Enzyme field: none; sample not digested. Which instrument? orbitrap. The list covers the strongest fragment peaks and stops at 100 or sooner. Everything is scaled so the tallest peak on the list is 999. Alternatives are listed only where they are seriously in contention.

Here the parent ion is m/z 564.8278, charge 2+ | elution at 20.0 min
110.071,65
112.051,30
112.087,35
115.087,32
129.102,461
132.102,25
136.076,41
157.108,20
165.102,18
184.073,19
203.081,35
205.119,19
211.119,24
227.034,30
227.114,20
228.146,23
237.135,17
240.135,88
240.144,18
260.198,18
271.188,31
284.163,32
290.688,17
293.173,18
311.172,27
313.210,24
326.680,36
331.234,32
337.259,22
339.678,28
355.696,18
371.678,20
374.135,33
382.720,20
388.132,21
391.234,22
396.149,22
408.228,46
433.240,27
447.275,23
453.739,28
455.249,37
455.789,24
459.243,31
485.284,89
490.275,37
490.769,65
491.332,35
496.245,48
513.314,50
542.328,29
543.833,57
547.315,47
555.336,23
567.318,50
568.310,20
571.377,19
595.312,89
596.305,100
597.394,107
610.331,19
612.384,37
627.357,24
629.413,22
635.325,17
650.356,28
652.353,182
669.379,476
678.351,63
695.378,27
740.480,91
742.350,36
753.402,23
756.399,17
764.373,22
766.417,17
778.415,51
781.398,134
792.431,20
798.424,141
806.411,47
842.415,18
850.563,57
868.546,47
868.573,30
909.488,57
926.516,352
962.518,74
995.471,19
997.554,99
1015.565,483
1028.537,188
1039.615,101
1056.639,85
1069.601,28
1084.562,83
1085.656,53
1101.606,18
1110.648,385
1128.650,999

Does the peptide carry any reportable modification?
Modifications to report: none.

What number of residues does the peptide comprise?
9 residues in total.

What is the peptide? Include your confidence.
RRIQDEKAL
Probability: 0.95

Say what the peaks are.
y1 (132.10), y3 (331.23), b2 (313.21), b5 (669.38), b6 (798.42), b7 (926.52), b8 (997.55), b5-NH3 (652.35), b5-NH3^2+ (326.68), b6-NH3 (781.40), b7-NH3 (909.49), b7-NH3^2+ (455.25), b8-H2O^2+ (490.28), b8-NH3^2+ (490.77), precursor (1128.65), imm R-NH3 (112.09)

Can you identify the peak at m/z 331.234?
Peak at m/z 331.234, assigned y3: the last 3 residues (KAL), charge 1+.